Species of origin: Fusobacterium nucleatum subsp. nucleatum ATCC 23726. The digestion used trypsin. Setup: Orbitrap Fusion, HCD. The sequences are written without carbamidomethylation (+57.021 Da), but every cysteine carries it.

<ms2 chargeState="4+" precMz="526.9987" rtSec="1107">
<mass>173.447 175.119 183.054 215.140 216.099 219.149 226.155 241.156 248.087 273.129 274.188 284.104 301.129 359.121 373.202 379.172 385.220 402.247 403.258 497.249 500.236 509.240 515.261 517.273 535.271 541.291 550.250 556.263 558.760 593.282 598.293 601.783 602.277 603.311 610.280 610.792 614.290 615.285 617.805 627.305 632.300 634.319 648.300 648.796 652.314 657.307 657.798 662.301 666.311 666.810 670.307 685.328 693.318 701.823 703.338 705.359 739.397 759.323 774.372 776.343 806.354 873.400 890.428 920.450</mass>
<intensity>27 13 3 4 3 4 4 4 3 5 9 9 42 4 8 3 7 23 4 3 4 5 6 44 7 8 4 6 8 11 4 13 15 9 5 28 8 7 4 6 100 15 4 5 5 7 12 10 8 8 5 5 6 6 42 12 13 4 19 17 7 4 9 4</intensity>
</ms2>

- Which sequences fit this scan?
  * YHTLM(ox)NPKDSQAADDQVR	very strong

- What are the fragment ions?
  y5 (632.300) | y4 (517.273) | b2 (301.129) | y6 (703.338) | y3 (402.247) | y7 (774.372) | b6 (776.343) | b10++ (602.277) | y1 (175.119) | b11-NH3++ (657.798) | b5 (662.301) | y2 (274.188) | b11++ 13C (666.810) | b11++ (666.311) | b9++ (558.760) | y5-H2O (614.290) | b11-H2O++ (657.307) | y3-NH3 (385.220) | b12++ (701.823) | b4 (515.261) | b12-NH3++ (693.318) | y6-H2O (685.328) | b6-NH3 (759.323) | internal DDQ (359.121) | b7 (873.400) | internal PK (226.155) | internal TL (215.140) | b9-NH3++ (550.250) | b4-H2O (497.249) | y7-NH3++ (379.172) | internal SQ (216.099)

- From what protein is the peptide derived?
  Major outer membrane protein (HMPREF0397_1003, D5RCR8), residues 115 to 132.

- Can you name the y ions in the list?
  y1, y2, y3, y4, y5, y6 and y7.

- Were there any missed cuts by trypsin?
  After K8; 1 in total.

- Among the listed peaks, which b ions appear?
  b2, b4, b5, b6, b7, b9, b10, b11 and b12.